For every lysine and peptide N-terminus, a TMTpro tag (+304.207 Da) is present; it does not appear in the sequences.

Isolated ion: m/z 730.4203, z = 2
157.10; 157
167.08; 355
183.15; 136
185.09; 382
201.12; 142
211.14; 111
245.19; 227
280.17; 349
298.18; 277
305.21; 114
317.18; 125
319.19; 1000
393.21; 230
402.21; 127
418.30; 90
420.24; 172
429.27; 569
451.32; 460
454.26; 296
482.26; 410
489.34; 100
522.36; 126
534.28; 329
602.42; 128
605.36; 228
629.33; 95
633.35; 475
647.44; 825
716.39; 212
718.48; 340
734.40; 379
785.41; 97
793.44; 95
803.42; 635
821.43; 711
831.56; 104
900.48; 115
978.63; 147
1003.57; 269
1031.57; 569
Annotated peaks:
mz,ion
245.19,y2
429.27,y4
420.24,b1
534.28,b2
633.35,b3
734.40,b4
821.43,b5
1031.57,b7
716.39,b4-H2O
803.42,b5-H2O
900.48,b6-H2O
605.36,a3
793.44,a5
1003.57,a7
280.17,internal-SPL-H2O
298.18,internal-SPL
305.21,cleaved tag
Best match: DNVTSPLPSLL (confidence 0.99)
PTMs: only the fixed ones
Formula: C59[13C]7H111N13[15N]2O21
Calculated mass: 1458.8254 Da
Backbone bonds with an ion: 7 of 10
Protein match: Vesicle-associated membrane protein-associated protein A (Vapa, Q9WV55)
Protein positions: 222-232
Taxon: Mus musculus
Precursor neutral mass: 1458.826 Da
Cleavage: one end was not made by the enzyme

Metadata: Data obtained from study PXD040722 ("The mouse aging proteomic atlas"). The specimen is from Mus musculus. Enzyme: trypsin. Note that the instrument was Orbitrap Fusion Lumos.